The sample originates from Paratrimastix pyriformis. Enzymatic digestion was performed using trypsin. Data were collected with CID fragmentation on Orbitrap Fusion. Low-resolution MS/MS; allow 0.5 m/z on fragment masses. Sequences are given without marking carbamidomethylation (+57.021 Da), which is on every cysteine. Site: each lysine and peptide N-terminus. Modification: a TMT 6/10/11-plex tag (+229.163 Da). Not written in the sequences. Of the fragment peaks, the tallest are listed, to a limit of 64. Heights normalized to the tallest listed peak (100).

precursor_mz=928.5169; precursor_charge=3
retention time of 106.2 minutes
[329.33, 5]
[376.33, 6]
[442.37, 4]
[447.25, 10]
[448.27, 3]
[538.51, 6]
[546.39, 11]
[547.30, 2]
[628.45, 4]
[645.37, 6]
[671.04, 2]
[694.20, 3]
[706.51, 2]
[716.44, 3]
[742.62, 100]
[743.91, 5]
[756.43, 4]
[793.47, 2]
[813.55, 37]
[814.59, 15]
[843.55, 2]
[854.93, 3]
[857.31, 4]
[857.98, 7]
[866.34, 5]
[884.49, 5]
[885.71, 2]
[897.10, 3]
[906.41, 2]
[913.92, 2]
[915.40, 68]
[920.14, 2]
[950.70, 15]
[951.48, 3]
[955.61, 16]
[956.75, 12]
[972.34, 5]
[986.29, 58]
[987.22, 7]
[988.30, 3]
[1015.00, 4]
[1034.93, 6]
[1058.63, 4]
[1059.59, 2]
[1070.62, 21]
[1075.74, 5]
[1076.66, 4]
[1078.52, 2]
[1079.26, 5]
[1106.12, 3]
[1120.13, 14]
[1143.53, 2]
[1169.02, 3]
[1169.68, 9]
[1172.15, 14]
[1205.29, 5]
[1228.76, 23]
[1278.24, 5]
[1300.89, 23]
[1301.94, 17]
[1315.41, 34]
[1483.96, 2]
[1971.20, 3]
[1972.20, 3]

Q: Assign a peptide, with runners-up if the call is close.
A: VLGEQYRPPVDTEDAAPAVVAK
Conf.: near certain

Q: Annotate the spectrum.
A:
| m/z | ion |
|---|---|
| 329.33 | b1 |
| 376.33 | y1 |
| 442.37 | b2 |
| 447.25 | y2 |
| 448.27 | y2 isotope |
| 538.51 | b7^2 |
| 546.39 | y3 |
| 547.30 | y3 isotope |
| 645.37 | y4 |
| 716.44 | y5 |
| 742.62 | b11^2 |
| 756.43 | b5 |
| 813.55 | y6 |
| 814.59 | y6 isotope |
| 854.93 | y15^2 |
| 884.49 | y7 |
| 915.40 | b14^2 |
| 950.70 | b15^2 |
| 955.61 | y8 |
| 956.75 | y8 isotope |
| 986.29 | b16^2 |
| 1058.63 | b7-NH3 |
| 1059.59 | b7-NH3 isotope |
| 1070.62 | y9 |
| 1075.74 | b7 |
| 1076.66 | b7 isotope |
| 1078.52 | y18^2 |
| 1300.89 | y11 |
| 1301.94 | y11 isotope |